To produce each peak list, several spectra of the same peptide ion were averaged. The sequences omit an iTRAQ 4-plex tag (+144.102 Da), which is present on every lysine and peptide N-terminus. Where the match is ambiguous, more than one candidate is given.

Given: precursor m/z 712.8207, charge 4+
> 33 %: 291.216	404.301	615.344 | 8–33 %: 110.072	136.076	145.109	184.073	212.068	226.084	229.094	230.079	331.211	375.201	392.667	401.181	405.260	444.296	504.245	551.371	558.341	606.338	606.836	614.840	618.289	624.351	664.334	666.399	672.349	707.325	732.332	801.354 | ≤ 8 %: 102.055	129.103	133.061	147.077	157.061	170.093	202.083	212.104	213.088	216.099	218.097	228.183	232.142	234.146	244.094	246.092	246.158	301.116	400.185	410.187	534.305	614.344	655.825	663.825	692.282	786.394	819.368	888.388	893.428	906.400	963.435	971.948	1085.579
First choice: TEENNSSPDNNNHNENNNDFIK (99%)
Modifications: only the fixed ones
Intensity explained: 39%
Bond coverage: 11 of 21
Order not fixed by the main ion series: P8-N18
Fragment ions:
y_1: 291.216
y_2: 404.301
y_3: 551.371
y_4: 666.399
y_15++: 971.948
b_1: 246.158
b_2: 375.201
b_3: 504.245
b_4: 618.289
b_5: 732.332
b_6: 819.368
b_7: 906.400
y_15-NH3++: 963.435
b_6-H2O: 801.354
b_7-H2O: 888.388
internal PDNNNH: 692.282
immonium E: 102.055
immonium H: 110.072
intact tag: 145.109

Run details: organism=Plasmodium falciparum. Fragmentation: HCD.